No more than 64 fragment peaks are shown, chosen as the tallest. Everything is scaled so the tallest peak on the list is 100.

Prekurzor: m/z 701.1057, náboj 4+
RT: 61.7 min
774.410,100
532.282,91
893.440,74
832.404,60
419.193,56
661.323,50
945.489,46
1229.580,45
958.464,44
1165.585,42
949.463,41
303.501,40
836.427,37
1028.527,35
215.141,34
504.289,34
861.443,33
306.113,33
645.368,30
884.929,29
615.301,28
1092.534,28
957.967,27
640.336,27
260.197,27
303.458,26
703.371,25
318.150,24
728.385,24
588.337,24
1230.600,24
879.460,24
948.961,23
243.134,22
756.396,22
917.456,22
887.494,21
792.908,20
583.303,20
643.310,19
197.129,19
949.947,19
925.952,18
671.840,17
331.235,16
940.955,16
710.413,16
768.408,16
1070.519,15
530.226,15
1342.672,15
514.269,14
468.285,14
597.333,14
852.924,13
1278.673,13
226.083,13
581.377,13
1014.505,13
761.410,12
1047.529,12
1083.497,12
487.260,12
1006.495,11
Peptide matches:
  ITGM(ox)LLEIENSELLHM(ox)IEDQEALK: 0.99
Formula: C120H201N29O43S2
Precursor mass error: +2.2 ppm
Explained intensity: 75%
Bonds covered: 19 of 23
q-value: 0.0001
Species: Drosophila melanogaster
Order not fixed by the main ion series: I1-T2, G3-M4, Q20-E21, L23-K24
Peak identities:
* 197.129 = b(2)-H2O+
* 215.141 = b(2)+
* 243.134 = int. LE
* 260.197 = y(2)+
* 306.113 = int. TGM(ox)
* 318.150 = int. GM(ox)L
* 331.235 = y(3)+
* 419.193 = b(4)+
* 468.285 = b(5)-CH4SO+
* 504.289 = a(5)+
* 514.269 = b(5)-H2O+
* 532.282 = b(5)+
* 588.337 = y(5)+
* 615.301 = y(10)++
* 645.368 = b(6)+
* 671.840 = y(11)++
* 703.371 = y(6)+
* 710.413 = b(7)-CH4SO+
* 728.385 = y(12)++
* 756.396 = b(7)-H2O+
* 774.410 = b(7)+
* 792.908 = y(13)++
* 832.404 = y(7)+
* 836.427 = y(14)++
* 861.443 = y(15)-CH4SO++
* 884.929 = y(15)-NH3++
* 887.494 = b(8)+
* 893.440 = y(15)++
* 945.489 = y(8)+
* 948.961 = y(16)-H2O++
* 949.463 = y(16)-NH3++
* 957.967 = y(16)++
* 958.464 = y(16)++ isotope
* 1014.505 = y(17)++
* 1028.527 = y(9)-CH4SO+
* 1070.519 = y(18)-NH3++
* 1092.534 = y(9)+
* 1165.585 = y(10)-CH4SO+
* 1229.580 = y(10)+
* 1278.673 = y(11)-CH4SO+
* 1342.672 = y(11)+

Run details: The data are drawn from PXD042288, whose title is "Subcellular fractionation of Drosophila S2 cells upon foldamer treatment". The biological material was derived from Drosophila melanogaster. Conditions of this sample: material: cultured cells; medium: Schneider's Drosophila medium; time: 48 h. The proteins had been digested by trypsin. MS/MS on Q Exactive HF, fragmentation by HCD.